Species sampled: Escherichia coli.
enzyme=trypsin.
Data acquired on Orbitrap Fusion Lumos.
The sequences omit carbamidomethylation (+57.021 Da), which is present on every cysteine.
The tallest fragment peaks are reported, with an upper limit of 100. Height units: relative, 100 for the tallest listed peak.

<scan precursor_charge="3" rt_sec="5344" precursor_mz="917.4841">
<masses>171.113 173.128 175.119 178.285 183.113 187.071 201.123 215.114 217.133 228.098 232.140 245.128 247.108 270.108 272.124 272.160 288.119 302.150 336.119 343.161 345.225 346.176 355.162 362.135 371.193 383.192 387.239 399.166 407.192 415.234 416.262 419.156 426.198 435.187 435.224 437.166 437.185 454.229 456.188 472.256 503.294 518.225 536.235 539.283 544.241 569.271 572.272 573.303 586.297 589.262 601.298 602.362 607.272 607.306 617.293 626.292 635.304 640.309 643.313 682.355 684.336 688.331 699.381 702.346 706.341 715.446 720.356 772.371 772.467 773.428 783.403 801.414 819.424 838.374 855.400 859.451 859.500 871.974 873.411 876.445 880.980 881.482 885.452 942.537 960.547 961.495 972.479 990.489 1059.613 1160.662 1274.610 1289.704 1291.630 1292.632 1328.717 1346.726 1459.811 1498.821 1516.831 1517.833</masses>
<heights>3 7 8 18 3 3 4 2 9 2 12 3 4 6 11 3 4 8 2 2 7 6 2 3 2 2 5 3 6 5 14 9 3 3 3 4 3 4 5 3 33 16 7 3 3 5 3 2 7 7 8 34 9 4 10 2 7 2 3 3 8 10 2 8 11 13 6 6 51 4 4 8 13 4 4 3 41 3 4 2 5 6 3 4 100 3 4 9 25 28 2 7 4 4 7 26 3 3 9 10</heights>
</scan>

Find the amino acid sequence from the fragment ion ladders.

Precursor (3+) at m/z 917.4841: neutral mass 2749.430 Da.

y ladder (C-terminus first), start = water + proton (19.018):
y1 175.119: +156.101 = R
y2 232.140: +57.021 = G
y3 345.225: +113.085 = L/I
y4 416.262: +71.037 = A
y5 503.294: +87.032 = S
y6 602.362: +99.068 = V
y7 715.446: +113.084 = L/I
y8 772.467: +57.021 = G
y9 859.500: +87.033 = S
y10 960.547: +101.047 = T
y11 1059.613: +99.066 = V
y12 1160.662: +101.049 = T
y13 1289.704: +129.042 = E
y14 1346.726: +57.022 = G
y15 1459.811: +113.085 = L/I
y16 1516.831: +57.020 = G
End of the y ladder to MH+: 1233.61 = residues left unassigned

Here is the b series, read from the N-terminus and starting from a proton (1.007):
b ion 272.124: +271.117 = tentatively D + R, order unknown
b ion 435.187: +163.063 = Y
b ion 536.235: +101.048 = T
b ion 635.304: +99.069 = V
b ion 706.341: +71.037 = A
b ion 819.424: +113.083 = L/I
b ion 876.445: +57.021 = G
b ion 990.489: +114.044 = N
b ion 1291.630: +301.141 = residues left unassigned

b 990.489 plus y 1516.831 differs from the neutral mass plus two protons by 244.13 = tentatively F + P, or L/I + M, order unknown

Partial sequence: <gap 271.117>YTVALGN<gap 244.13>GLGETVTSGLVSALGR. Each L may be isoleucine.

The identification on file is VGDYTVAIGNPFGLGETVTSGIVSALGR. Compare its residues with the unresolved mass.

- VGD: calculated 271.117, observed 271.117
- PF: calculated 244.121, observed 244.13
Calculated mass 2749.429 Da; observed 2749.430 Da.

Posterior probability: 0.99
Ion assignments: 175.12 (y_1); 232.14 (y_2); 345.23 (y_3); 416.26 (y_4); 503.29 (y_5); 602.36 (y_6); 715.45 (y_7); 772.47 (y_8); 859.50 (y_9); 960.55 (y_10); 1059.61 (y_11); 1160.66 (y_12); 1289.70 (y_13); 1346.73 (y_14); 1459.81 (y_15); 1516.83 (y_16); 880.98 (y_18++); 272.12 (b_3); 435.19 (b_4); 536.24 (b_5); 635.30 (b_6); 706.34 (b_7); 819.42 (b_8); 876.45 (b_9); 990.49 (b_10); 1291.63 (b_13); 215.11 (y_2-NH3); 942.54 (y_10-H2O); 1328.72 (y_14-H2O); 1498.82 (y_16-H2O); 871.97 (y_18-H2O++); 518.23 (b_5-H2O); 617.29 (b_6-H2O); 688.33 (b_7-H2O); 801.41 (b_8-H2O); 972.48 (b_10-H2O); 1274.61 (b_13-NH3); 407.19 (a_4); 607.31 (a_6); 171.11 (internal-VA); 173.13 (internal-TV-CO); 183.11 (internal-TV-H2O); 187.07 (internal-GE); 201.12 (internal-TV); 217.13 (internal-PF-CO); 245.13 (internal-PF); 270.11 (internal-GET-H2O); 272.16 (internal-TVA); 288.12 (internal-GET); 302.15 (internal-PFG); 336.12 (internal-GDY); 415.23 (internal-PFGL); 435.22 (internal-YTVA); 437.17 (internal-GDYT); 472.26 (internal-PFGLG); 601.30 (internal-PFGLGE); 881.48 (y_18++ M+1); 1292.63 (b_13 M+1); 1517.83 (y_16 M+1)